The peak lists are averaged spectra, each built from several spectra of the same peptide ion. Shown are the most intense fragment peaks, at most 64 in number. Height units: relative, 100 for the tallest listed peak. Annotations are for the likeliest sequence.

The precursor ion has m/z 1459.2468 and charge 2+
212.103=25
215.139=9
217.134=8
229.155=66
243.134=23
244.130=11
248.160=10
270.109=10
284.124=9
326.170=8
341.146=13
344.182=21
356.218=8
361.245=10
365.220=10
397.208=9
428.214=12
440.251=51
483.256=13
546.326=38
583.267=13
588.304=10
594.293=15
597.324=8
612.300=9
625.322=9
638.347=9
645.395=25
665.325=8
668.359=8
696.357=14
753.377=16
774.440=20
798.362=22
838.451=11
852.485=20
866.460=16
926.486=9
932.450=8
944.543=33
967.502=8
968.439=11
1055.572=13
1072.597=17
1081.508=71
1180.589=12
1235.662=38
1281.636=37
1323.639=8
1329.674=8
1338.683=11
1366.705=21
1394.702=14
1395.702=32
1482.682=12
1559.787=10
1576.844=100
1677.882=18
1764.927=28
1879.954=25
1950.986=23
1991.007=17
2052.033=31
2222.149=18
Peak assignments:
y2+ +TK	248.160
y3+ +L	361.245
y5+ +GQ	546.326
y6+ +V	645.395
y7+ +E	774.440
y9+ +GL	944.543
y10+ +Q	1072.597
y11+ +Y	1235.662
y12+ +M	1366.705
y14+ +PL	1576.844
y15+ +T	1677.882
y16+ +S	1764.927
y17+ +D	1879.954
y18+ +A	1950.986
y19+ +T	2052.033
y21+ +GL	2222.149
y25++	1281.636
b2+ +LE	243.134
b3+ +L	356.218
b6+ +PDG	625.322
b7+ +A	696.357
b8+ +G	753.377
b9+ +L	866.460
b10+ +T	967.502
y10-NH3+	1055.572
y26-NH3++	1329.674
b14-H2O+	1323.639
a2+	215.139
a6+	597.324
a7+	668.359
int. PDG	270.109
int. LPD	326.170
int. PDGA	341.146
int. QGLE	428.214
Candidate sequences:
1) LELPDGAGLTADSTPLMYQGLEVGQLTK 0.99
Formula: C128H209N31O44S
Calculated mass: 2916.4790 Da
Cleavages seen: 20 of 27

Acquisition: The sample derives from Escherichia coli. Method used for fragmentation: HCD.